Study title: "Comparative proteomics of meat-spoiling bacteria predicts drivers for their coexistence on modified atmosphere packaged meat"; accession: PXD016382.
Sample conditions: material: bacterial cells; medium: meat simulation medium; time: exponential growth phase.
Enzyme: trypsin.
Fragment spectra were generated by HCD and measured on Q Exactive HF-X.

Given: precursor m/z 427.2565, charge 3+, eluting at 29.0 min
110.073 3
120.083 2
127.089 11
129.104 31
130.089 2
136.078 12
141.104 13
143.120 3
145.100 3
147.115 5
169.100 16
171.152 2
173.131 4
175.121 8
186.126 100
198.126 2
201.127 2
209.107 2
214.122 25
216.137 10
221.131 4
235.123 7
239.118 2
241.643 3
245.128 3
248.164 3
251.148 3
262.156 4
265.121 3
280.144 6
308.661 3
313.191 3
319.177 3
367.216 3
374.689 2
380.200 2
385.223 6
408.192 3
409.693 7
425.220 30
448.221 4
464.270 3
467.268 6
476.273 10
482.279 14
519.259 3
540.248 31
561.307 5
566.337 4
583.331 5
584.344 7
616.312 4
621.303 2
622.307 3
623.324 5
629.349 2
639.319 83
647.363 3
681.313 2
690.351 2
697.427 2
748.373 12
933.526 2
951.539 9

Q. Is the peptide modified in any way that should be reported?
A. No.

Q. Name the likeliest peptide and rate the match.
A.
* LSKPGTITPHTK (confidence 99%)

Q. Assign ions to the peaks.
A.
- y1-H2O, 129.104
- y4, 482.279
- y9²⁺, 476.273
- y9, 951.539
- b6, 584.344
- y3, 385.223
- y9-H2O²⁺, 467.268
- y5, 583.331
- y1, 147.115
- b6-H2O, 566.337
- a2, 173.131
- y4-H2O, 464.270
- y2, 248.164
- y4²⁺, 241.643
- Imm-H, 110.073
- y3-H2O, 367.216
- b2, 201.127
- y9-H2O, 933.526
- y1-NH3, 130.089
- b7, 697.427

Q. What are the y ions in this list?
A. y1, y2, y3, y4, y5 and y9.

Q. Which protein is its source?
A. Elongation factor Tu (tuf, A0A2R7ZTT3, Carnobacterium divergens), residues 294 to 305.